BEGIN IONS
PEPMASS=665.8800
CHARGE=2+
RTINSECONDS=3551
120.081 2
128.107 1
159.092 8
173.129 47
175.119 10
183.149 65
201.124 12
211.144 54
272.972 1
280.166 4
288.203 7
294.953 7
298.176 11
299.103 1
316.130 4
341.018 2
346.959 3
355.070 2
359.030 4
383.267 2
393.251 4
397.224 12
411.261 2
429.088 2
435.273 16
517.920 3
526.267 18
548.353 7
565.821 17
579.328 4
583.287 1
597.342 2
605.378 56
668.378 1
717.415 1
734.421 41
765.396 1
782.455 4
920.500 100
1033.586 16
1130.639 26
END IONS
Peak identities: 175.119 -> y1 +R, 288.203 -> y2 +L, 435.273 -> y3 +F, 548.353 -> y4 +I, 605.378 -> y5 +G, 734.421 -> y6 +E, 920.500 -> y7 +W, 1033.586 -> y8 +L, 1130.639 -> y9 +P, 565.821 -> y9 2+, 201.124 -> b2 +SL, 298.176 -> b3 +P, 411.261 -> b4 +L, 597.342 -> b5 +W, 280.166 -> b3-H2O, 393.251 -> b4-H2O, 579.328 -> b5-H2O, 765.396 -> b7-H2O, 173.129 -> a2, 383.267 -> a4, 183.149 -> LP-CO internal, 211.144 -> LP internal, 316.130 -> WE internal, 397.224 -> PLW internal, 526.267 -> PLWE internal, 583.287 -> PLWEG internal, 120.081 -> imm(F), 159.092 -> imm(W)
Plausible peptides:
* SLPLWEGIFLR - almost certain, 99%
Modifications: none
Explained intensity: 95%
Backbone bonds with an ion: 9 of 10
Measured neutral mass: 1329.745 Da

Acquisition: The sample comes from Homo sapiens. Method used for fragmentation: HCD.